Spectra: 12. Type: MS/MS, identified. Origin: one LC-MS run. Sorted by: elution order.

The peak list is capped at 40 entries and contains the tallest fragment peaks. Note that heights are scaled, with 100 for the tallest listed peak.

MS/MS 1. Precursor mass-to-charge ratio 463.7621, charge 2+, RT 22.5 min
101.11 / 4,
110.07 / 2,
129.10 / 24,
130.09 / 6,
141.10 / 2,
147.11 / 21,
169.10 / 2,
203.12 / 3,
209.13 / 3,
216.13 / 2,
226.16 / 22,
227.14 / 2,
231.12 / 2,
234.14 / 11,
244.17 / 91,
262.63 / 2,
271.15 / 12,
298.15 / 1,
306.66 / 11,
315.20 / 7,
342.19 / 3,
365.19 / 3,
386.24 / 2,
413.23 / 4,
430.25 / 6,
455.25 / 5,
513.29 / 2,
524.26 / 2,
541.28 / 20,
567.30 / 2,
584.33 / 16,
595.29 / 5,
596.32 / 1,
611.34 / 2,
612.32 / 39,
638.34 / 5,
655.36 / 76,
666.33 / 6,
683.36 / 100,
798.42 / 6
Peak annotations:
m/z 147.11: y1+
m/z 244.17: y2+
m/z 315.20: y3+
m/z 386.24: y4+
m/z 342.19: b3+
m/z 413.23: b4+
m/z 541.28: b5+
m/z 271.15: b5++
m/z 612.32: b6+
m/z 306.66: b6++
m/z 683.36: b7+
m/z 129.10: y1-H2O+
m/z 130.09: y1-NH3+
m/z 226.16: y2-H2O+
m/z 227.14: y2-NH3+
m/z 524.26: b5-NH3+
m/z 262.63: b5-NH3++
m/z 595.29: b6-NH3+
m/z 298.15: b6-NH3++
m/z 666.33: b7-NH3+
m/z 513.29: a5+
m/z 584.33: a6+
m/z 655.36: a7+
m/z 455.25: precursor-NH3++
m/z 141.10: int AP-CO
m/z 169.10: int AP
m/z 101.11: Imm-K
What it could be:
* RANAQAAPK (0.99)
Precursor mass error: +0.3 ppm; Share of listed intensity explained: 91%; Cleavages seen: 6 of 8; Observed mass: 925.510 Da

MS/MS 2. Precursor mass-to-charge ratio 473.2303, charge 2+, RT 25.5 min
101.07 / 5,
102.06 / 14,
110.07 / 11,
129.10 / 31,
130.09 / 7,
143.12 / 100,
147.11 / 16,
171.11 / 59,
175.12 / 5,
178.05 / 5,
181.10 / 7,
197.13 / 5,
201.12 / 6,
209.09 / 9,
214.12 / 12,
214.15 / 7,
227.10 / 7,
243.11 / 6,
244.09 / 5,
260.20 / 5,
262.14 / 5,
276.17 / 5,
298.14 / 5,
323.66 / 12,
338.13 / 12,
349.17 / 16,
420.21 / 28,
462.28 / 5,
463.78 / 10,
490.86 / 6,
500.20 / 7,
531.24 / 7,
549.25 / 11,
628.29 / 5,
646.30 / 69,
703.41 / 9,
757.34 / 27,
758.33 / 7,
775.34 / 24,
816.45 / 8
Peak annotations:
m/z 147.11: y1+
m/z 262.14: y2+
m/z 349.17: y3+
m/z 420.21: y4+
m/z 549.25: y5+
m/z 646.30: y6+
m/z 323.66: y6++
m/z 775.34: y7+
m/z 171.11: b2+
m/z 129.10: y1-H2O+
m/z 130.09: y1-NH3+
m/z 531.24: y5-H2O+
m/z 628.29: y6-H2O+
m/z 757.34: y7-H2O+
m/z 143.12: a2+
m/z 209.09: int EP-H2O
m/z 227.10: int EP
m/z 298.14: int PEA
m/z 500.20: int PEASD
m/z 102.06: Imm-E
What it could be:
* AVEPEASDK (0.99)
Precursor mass error: +1.0 ppm; Share of listed intensity explained: 77%; Cleavages seen: 7 of 8; Observed mass: 944.446 Da

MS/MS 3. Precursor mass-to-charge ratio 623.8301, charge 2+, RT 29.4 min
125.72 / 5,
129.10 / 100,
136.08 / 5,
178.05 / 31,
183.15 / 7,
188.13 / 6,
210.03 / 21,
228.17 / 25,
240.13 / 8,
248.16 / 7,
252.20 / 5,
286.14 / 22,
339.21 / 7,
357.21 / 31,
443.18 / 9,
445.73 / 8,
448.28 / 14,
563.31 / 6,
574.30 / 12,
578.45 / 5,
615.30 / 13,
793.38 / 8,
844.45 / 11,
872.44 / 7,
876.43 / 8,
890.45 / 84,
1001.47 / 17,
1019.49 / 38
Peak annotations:
m/z 248.16: y2+
m/z 448.28: y4+
m/z 563.31: y5+
m/z 793.38: y7+
m/z 890.45: y8+
m/z 445.73: y8++
m/z 1019.49: y9+
m/z 574.30: y10++
m/z 228.17: b2+
m/z 357.21: b3+
m/z 129.10: y1-H2O+
m/z 872.44: y8-H2O+
m/z 1001.47: y9-H2O+
m/z 339.21: b3-H2O+
m/z 443.18: int PTED
What it could be:
* VKEPTEDSLTK (0.99)
Precursor mass error: +0.3 ppm; Share of listed intensity explained: 72%; Cleavages seen: 7 of 10; Observed mass: 1245.646 Da

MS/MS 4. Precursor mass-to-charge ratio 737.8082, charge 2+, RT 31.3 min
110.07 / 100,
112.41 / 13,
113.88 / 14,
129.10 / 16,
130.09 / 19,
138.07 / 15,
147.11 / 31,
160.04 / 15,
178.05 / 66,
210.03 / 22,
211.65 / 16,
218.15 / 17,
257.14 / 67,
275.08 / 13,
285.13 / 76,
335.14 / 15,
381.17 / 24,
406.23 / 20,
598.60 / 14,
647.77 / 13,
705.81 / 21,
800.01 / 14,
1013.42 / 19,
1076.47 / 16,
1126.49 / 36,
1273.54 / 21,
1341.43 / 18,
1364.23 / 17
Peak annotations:
m/z 147.11: y1+
m/z 218.15: y2+
m/z 406.23: y4+
m/z 285.13: b2+
m/z 129.10: y1-H2O+
m/z 130.09: y1-NH3+
m/z 1126.49: y10-CH4SO+
m/z 381.17: b3-H2O+
m/z 257.14: a2+
m/z 705.81: precursor-CH4SO++
m/z 275.08: int NC(cam)
m/z 110.07: Imm-H
What it could be:
* HFNC(cam)SFM(ox)ETSAK (0.90)
Precursor mass error: +0.1 ppm; Share of listed intensity explained: 59%; Cleavages seen: 4 of 11; Observed mass: 1473.602 Da

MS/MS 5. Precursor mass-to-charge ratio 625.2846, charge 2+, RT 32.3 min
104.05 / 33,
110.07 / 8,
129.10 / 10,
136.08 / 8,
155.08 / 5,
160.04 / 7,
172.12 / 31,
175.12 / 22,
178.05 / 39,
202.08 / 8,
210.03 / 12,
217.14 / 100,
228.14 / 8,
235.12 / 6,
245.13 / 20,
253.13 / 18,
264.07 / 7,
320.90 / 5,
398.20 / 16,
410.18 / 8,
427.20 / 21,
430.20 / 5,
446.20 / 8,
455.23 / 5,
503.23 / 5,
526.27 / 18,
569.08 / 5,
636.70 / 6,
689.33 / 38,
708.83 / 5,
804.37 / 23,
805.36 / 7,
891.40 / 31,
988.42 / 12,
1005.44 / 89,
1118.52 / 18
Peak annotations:
m/z 175.12: y1+
m/z 427.20: y3+
m/z 526.27: y4+
m/z 689.33: y5+
m/z 804.37: y6+
m/z 891.40: y7+
m/z 1005.44: y8+
m/z 503.23: y8++
m/z 1118.52: y9+
m/z 245.13: b2+
m/z 446.20: b4+
m/z 410.18: y3-NH3+
m/z 988.42: y8-NH3+
m/z 805.36: b7-H2O+
m/z 217.14: a2+
m/z 202.08: int NS
m/z 228.14: int LN
m/z 104.05: Imm-M
m/z 110.07: Imm-H
m/z 136.08: Imm-Y
What it could be:
* MLNSDYVHDR (0.99)
Precursor mass error: -0.9 ppm; Share of listed intensity explained: 72%; Cleavages seen: 8 of 9; Observed mass: 1248.555 Da

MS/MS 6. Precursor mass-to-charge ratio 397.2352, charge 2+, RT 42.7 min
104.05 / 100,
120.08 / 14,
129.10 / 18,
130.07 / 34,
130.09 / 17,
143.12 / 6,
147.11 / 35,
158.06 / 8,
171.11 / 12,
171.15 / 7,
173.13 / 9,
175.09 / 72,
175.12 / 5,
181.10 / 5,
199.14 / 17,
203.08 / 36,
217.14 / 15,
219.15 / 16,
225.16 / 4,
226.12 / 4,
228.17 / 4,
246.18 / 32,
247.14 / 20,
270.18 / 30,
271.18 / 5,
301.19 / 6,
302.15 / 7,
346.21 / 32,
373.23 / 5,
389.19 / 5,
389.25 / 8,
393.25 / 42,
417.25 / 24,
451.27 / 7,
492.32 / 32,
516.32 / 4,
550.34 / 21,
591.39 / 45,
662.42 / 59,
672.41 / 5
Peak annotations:
m/z 147.11: y1+
m/z 246.18: y2+
m/z 393.25: y3+
m/z 492.32: y4+
m/z 591.39: y5+
m/z 662.42: y6+
m/z 203.08: b2+
m/z 302.15: b3+
m/z 129.10: y1-H2O+
m/z 130.09: y1-NH3+
m/z 228.17: y2-H2O+
m/z 175.09: a2+
m/z 143.12: int AV-CO
m/z 171.11: int AV
m/z 171.15: int VV-CO
m/z 199.14: int VV
m/z 219.15: int VF-CO
m/z 247.14: int VF
m/z 270.18: int AVV
m/z 346.21: int VVF
m/z 417.25: int AVVF
m/z 104.05: Imm-M
m/z 120.08: Imm-F
What it could be:
* MAVVFVK (0.99)
Precursor mass error: -1.2 ppm; Share of listed intensity explained: 82%; Cleavages seen: 6 of 6; Observed mass: 792.456 Da

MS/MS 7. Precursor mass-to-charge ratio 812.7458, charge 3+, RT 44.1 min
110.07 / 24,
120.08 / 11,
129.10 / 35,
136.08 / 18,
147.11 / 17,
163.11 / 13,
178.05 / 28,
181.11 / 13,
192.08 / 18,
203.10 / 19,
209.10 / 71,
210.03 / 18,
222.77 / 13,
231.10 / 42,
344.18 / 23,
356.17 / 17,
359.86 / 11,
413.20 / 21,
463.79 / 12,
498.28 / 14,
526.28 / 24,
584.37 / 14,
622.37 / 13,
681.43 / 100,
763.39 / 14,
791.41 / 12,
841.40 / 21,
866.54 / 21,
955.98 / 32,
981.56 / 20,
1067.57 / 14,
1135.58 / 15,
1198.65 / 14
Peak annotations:
m/z 147.11: y1+
m/z 584.37: y5+
m/z 681.43: y6+
m/z 866.54: y8+
m/z 981.56: y9+
m/z 955.98: y17++
m/z 209.10: b2+
m/z 356.17: b3+
m/z 413.20: b4+
m/z 526.28: b5+
m/z 129.10: y1-H2O+
m/z 791.41: b8-H2O+
m/z 181.11: a2+
m/z 498.28: a5+
m/z 110.07: Imm-H
m/z 120.08: Imm-F
What it could be:
* AHFGLPSVEC(cam)EEVDGKPPIQVK (0.90)
Precursor mass error: +0.0 ppm; Share of listed intensity explained: 59%; Cleavages seen: 9 of 21; Observed mass: 2435.216 Da

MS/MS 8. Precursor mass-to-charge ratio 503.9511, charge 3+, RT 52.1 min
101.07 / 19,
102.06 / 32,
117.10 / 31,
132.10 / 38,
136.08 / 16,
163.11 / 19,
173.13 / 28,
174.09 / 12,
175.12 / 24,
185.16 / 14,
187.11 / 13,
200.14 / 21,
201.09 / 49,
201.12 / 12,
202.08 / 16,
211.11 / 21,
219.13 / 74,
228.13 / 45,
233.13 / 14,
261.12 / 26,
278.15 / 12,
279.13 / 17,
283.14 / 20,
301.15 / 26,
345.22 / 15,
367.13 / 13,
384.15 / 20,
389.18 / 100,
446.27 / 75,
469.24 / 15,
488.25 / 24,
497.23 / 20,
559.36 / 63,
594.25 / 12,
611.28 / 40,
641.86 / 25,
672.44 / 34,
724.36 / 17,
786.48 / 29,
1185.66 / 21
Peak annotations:
m/z 175.12: y1+
m/z 345.22: y3+
m/z 446.27: y4+
m/z 559.36: y5+
m/z 672.44: y6+
m/z 786.48: y7+
m/z 1185.66: y11+
m/z 641.86: y12++
m/z 228.13: b2+
m/z 611.28: b6+
m/z 724.36: b7+
m/z 211.11: b2-NH3+
m/z 594.25: b6-NH3+
m/z 200.14: a2+
m/z 384.15: int PNGD
m/z 497.23: int PNGDI
m/z 101.07: Imm-Q
What it could be:
* VQPNGDINLLTGIR (0.99)
Precursor mass error: +0.3 ppm; Share of listed intensity explained: 45%; Cleavages seen: 9 of 13; Observed mass: 1508.831 Da

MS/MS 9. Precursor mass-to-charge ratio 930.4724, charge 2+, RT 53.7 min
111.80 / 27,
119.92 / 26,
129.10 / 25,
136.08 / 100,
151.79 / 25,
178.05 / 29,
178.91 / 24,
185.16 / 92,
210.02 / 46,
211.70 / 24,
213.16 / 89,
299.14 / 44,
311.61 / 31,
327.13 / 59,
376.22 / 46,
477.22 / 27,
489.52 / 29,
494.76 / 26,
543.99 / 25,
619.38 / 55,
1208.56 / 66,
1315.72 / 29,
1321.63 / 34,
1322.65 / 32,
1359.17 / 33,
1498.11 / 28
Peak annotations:
m/z 619.38: y5+
m/z 1208.56: y10+
m/z 1321.63: y11+
m/z 213.16: b2+
m/z 376.22: b3+
m/z 129.10: y1-H2O+
m/z 185.16: a2+
m/z 299.14: int YY-CO
m/z 327.13: int YY
m/z 136.08: Imm-Y
What it could be:
* VIYYIDDEETPYLVK (0.90)
Precursor mass error: +3.3 ppm; Share of listed intensity explained: 57%; Cleavages seen: 5 of 14; Observed mass: 1858.930 Da

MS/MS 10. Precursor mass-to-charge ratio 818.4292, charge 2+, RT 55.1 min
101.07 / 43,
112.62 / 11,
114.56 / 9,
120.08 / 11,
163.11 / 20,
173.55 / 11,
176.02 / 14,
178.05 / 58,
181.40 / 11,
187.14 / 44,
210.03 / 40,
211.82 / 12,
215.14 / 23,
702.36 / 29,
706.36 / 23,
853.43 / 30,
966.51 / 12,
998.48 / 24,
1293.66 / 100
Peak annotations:
m/z 706.36: y6+
m/z 853.43: y7+
m/z 966.51: y8+
m/z 1293.66: y11+
m/z 215.14: b2+
m/z 702.36: y12-H2O++
m/z 187.14: a2+
m/z 101.07: Imm-Q
m/z 120.08: Imm-F
What it could be:
* TLQPETLFFGNNVR (0.90)
Precursor mass error: +1.3 ppm; Share of listed intensity explained: 60%; Cleavages seen: 5 of 13; Observed mass: 1634.844 Da

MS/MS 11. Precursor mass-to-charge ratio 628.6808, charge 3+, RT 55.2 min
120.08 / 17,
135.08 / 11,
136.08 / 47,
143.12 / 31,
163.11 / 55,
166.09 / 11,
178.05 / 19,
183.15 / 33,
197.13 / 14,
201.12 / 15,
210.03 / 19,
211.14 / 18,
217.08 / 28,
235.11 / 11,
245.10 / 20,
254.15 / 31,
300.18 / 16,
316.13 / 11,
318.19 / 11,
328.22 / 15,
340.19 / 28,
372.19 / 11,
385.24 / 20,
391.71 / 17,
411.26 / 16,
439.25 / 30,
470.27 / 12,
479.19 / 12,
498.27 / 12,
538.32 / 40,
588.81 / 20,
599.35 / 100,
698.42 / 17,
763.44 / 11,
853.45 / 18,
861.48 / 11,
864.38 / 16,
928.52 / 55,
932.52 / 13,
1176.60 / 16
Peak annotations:
m/z 599.35: y5+
m/z 300.18: y5++
m/z 698.42: y6+
m/z 861.48: y7+
m/z 932.52: y8+
m/z 1176.60: y10+
m/z 588.81: y10++
m/z 372.19: y3-NH3+
m/z 143.12: a2+
m/z 316.13: int PM(ox)A
m/z 340.19: int PIE
m/z 439.25: int PIEV
m/z 479.19: int PM(ox)AY
m/z 538.32: int PIEVV
m/z 136.08: Imm-Y
What it could be:
* GIPIEVVPM(ox)AYVPIQNK (0.90)
Precursor mass error: -1.1 ppm; Share of listed intensity explained: 44%; Cleavages seen: 5 of 16; Observed mass: 1883.021 Da

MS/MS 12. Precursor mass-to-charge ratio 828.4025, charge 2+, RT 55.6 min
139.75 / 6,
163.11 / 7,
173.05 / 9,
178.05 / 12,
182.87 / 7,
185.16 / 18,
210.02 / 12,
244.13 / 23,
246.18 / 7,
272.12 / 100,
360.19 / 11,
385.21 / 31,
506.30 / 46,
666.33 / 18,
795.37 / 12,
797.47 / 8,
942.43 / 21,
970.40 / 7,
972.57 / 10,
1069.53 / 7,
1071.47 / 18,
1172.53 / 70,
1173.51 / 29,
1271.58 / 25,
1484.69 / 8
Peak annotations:
m/z 246.18: y2+
m/z 506.30: y4+
m/z 666.33: y5+
m/z 795.37: y6+
m/z 942.43: y7+
m/z 1071.47: y8+
m/z 1172.53: y9+
m/z 1271.58: y10+
m/z 173.05: b2+
m/z 272.12: b3+
m/z 385.21: b4+
m/z 244.13: a3+
m/z 360.19: int PYV
What it could be:
* DGVLVTEFEC(cam)PYVK (0.99)
Precursor mass error: -0.5 ppm; Share of listed intensity explained: 75%; Cleavages seen: 10 of 13; Observed mass: 1654.790 Da

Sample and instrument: Cleaved with trypsin. Measured on Q Exactive (HCD).